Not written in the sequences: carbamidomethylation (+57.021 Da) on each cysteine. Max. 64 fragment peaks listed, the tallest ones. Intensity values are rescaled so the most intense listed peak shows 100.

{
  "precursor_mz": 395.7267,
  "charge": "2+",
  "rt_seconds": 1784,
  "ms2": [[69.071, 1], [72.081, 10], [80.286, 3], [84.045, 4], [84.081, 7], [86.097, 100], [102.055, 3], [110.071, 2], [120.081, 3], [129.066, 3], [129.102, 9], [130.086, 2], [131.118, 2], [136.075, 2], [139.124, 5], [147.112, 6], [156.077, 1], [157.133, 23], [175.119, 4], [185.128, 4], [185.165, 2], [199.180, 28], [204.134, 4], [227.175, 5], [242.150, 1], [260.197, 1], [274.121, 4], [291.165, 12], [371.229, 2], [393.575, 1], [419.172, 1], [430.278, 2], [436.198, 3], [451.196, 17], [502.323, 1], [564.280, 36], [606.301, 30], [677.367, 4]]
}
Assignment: LIICSGK
Match confidence: 99%
Modified residues: only the fixed ones
Chemical formula: C34H63N9O10S
Theoretical neutral mass: 789.4419 Da
Mass error: -3.8 ppm
Matched intensity: 67%
Protein match: 2-oxoglutarate dehydrogenase complex component E1 (A0A3Q0KF78)
Residues: 879-885
Protein's organism: Schistosoma mansoni
Neutral mass: 789.439 Da
Annotation: 84.081 -> Imm-K-NH3, 86.097 -> Imm-L/I, 129.102 -> y1-H2O+, 130.086 -> y1-NH3+, 147.112 -> y1+, 199.180 -> a2+, 204.134 -> y2+, 227.175 -> b2+, 274.121 -> int IC, 291.165 -> y3+, 451.196 -> y4+, 564.280 -> y5+, 677.367 -> y6+

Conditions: Species sampled: Schistosoma mansoni. The sample: material: esophageal fragment of adult worm; time: adult, 45 days after mouse infection. The sample was digested using trypsin. Spectra were acquired on Q Exactive HF.